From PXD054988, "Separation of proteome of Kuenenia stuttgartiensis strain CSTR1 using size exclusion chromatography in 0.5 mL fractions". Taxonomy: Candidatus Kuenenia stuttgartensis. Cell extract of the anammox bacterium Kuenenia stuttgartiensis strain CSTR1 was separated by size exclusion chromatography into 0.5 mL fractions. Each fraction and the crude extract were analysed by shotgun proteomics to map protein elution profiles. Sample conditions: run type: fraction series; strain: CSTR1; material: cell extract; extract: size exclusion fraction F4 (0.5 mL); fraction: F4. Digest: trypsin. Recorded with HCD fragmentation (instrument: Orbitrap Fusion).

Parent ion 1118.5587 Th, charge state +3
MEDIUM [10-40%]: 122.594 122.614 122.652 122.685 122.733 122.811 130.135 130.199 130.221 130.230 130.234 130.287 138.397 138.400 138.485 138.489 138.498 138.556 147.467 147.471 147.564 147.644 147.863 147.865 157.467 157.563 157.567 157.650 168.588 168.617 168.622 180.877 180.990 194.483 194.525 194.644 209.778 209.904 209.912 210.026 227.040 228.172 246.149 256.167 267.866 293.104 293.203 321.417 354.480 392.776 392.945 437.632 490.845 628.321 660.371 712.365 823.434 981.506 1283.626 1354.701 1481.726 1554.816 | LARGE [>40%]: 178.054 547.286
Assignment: (+57.02)-VVVGIRDTNDEVSLFGNPTSNTSAYLPSSTR
Reliability: very weak, 35%
Close rivals: another sequence or form, moderate, 65%
Neutral mass: 3352.654 Da
Identified fragments:
* 228.172 = a2
* 256.167 = b2
* 547.286 = y5
* 628.321 = b11²⁺
* 660.371 = y6
* 712.365 = b13-H2O²⁺
* 823.434 = y7
* 981.506 = y9
* 1283.626 = y12
* 1354.701 = b12
* 1481.726 = y14
* 1554.816 = b14